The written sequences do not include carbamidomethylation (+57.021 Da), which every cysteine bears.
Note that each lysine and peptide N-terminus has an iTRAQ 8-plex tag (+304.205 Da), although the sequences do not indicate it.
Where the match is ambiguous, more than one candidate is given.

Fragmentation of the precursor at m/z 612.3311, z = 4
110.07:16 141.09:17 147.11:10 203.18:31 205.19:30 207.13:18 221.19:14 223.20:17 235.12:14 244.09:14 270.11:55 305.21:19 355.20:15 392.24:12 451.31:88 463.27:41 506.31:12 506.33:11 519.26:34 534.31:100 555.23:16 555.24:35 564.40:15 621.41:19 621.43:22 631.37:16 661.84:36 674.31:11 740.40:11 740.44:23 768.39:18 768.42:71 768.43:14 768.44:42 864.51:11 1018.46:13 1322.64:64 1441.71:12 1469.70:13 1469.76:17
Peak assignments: 110.07 -> imm(H), 244.09 -> NE internal, 270.11 -> PGD internal, 305.21 -> cleaved tag, 392.24 -> b1, 451.31 -> y1, 463.27 -> b2, 506.33 -> a3, 519.26 -> b8++, 534.31 -> b3, 564.40 -> y2, 621.43 -> y3, 631.37 -> b4, 661.84 -> b11++, 768.43 -> b5, 864.51 -> y5, 1322.64 -> b11, 1469.76 -> b12
Suggested sequence: SAAPHPGDIGDFINEGLK
Estimated confidence: secure, 99%
Alternative assignments: none found
Calculated monoisotopic mass: 2445.3113 Da
Mass error: -6.6 ppm
Matched intensity: 56%
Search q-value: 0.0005
Protein match: Cadherin-2 (CDH2, A0ABI7WLW3)
Protein positions: 824-841
Taxon: Felis catus
Observed mass: 2445.295 Da
Order not fixed by the main ion series: P6-D8, I9-D11, N14-E15

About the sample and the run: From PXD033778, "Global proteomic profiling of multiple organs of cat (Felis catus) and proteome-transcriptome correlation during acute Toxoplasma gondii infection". Organism of origin: Felis catus. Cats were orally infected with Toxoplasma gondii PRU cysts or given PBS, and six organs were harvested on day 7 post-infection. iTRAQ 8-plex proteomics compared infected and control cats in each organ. The sample: time: 7 days post-infection. The protein sample was treated with trypsin for digestion. Instrument = TripleTOF 5600.